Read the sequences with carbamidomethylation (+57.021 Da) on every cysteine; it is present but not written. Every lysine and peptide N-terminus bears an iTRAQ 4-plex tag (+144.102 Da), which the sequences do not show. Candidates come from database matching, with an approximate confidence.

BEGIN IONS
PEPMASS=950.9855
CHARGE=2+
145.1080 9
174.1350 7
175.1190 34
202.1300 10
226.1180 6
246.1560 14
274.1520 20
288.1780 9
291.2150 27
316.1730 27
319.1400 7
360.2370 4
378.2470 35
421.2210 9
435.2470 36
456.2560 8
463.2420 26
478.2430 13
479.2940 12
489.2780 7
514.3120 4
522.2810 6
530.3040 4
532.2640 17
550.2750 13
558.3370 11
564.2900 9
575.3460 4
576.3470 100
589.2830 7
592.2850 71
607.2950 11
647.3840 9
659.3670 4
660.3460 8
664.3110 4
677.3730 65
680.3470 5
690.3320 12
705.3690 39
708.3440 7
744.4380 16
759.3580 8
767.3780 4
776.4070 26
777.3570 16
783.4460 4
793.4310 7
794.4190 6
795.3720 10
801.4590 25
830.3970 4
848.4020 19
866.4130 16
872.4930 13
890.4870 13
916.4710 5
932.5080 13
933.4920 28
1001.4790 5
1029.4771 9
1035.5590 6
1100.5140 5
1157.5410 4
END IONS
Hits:
  GNFSGTSAYAGPAPTSK, 0.99
PTMs: only the fixed ones; Chemical formula: C78[13C]6H129N21[15N]2O27; Mass error: -0.3 ppm; Matched intensity: 55%; Bond coverage: 16 of 16; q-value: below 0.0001; Species: Mus musculus; Neutral mass: 1899.956 Da
Ion assignments: whole tag 145.1080; a1 174.1350; b1 202.1300; int. AGP 226.1180; a2 288.1780; y1 291.2150; b2 316.1730; y2-H2O 360.2370; y2 378.2470; a3 435.2470; b3 463.2420; y3 479.2940; a4 522.2810; b4-H2O 532.2640; b4 550.2750; y4-H2O 558.3370; y4 576.3470; b5-H2O 589.2830; b5 607.2950; y5 647.3840; a6 680.3470; b6-H2O 690.3320; b6 708.3440; y6 744.4380; a7 767.3780; y7-H2O 783.4460; b7 795.3720; y7 801.4590; b8-H2O 848.4020; b8 866.4130; y8 872.4930; a9 1001.4790; b9 1029.4771; y9 1035.5590; b10 1100.5140; b11 1157.5410

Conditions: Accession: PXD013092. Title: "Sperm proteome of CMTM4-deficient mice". The sample is from Mus musculus. Recorded for this sample: material: sperm; itraq mix: Cmtm4 knockout and wild type. For digestion, trypsin was used. The data come from Q Exactive.